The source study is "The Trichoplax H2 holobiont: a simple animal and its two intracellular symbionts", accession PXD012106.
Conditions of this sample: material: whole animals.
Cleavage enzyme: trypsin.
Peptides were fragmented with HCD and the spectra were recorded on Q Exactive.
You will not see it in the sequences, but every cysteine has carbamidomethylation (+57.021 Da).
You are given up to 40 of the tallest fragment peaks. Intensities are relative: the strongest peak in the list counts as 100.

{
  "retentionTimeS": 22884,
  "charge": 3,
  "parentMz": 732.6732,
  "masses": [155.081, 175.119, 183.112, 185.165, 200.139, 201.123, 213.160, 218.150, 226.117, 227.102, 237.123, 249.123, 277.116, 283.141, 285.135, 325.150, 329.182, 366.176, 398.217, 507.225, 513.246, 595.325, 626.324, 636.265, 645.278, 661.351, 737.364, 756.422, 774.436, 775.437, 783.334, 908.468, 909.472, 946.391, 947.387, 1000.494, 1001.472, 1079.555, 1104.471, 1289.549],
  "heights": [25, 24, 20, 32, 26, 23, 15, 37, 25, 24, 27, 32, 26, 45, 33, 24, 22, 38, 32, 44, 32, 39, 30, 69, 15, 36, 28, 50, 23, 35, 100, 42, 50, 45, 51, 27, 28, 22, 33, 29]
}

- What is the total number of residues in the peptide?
  The peptide has 19 residues.

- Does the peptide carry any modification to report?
  No, none.

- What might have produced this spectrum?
  GPQLFHLDPSGTYFECEAK
Certainty: 0.99

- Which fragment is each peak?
  155.08 b2 | 200.14 y2-18 | 201.12 y2-17 | 218.15 y2 | 283.14 b3 | 329.18 y3-18 | 366.18 internal-HLD | 398.22 internal-LFH | 507.23 y4 | 513.25 internal-FHLD | 636.27 y5 | 775.44 b7-18 | 783.33 y6 | 908.47 b8 | 946.39 y7 | 947.39 y7 13C | 1104.47 y9

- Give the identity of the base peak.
  m/z 783.334, ion y6, the last 6 residues (FECEAK), charge 1+.

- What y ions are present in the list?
  y2, y4, y5, y6, y7 and y9.

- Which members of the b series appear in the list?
  b2, b3 and b8.

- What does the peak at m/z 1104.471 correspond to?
  That's y9 at m/z 1104.471, in other words the last 9 residues (GTYFECEAK), charge 1+.